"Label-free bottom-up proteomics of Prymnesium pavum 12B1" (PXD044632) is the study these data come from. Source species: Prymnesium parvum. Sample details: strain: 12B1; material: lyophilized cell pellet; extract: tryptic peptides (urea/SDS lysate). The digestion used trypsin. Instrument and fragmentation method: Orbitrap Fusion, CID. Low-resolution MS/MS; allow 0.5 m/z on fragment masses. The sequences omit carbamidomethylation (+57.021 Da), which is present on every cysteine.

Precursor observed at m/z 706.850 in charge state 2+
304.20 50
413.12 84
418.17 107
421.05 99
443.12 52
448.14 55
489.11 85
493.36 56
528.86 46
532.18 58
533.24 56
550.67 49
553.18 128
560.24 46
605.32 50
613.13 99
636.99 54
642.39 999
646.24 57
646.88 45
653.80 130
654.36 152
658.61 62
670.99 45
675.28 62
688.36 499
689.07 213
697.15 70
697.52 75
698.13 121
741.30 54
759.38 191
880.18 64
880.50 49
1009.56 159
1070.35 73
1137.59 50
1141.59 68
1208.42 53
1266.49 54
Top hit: RDAPLTPEEQEK [99%]
Elemental formula: C59H97N17O23; Theoretical neutral mass: 1411.6943 Da; Explained intensity: 24%; Source protein: RRM domain-containing protein (AB1Y20_002133, A0AB34JA45); Neutral mass: 1411.685 Da
Ions assigned: b5 at 553.18, b6 at 654.36, prec-H2O(2+) at 698.13, y6-H2O at 741.30, y6 at 759.38, b8 at 880.50, b9 at 1009.56, y9 at 1070.35, b10 at 1137.59, y10 at 1141.59, b11 at 1266.49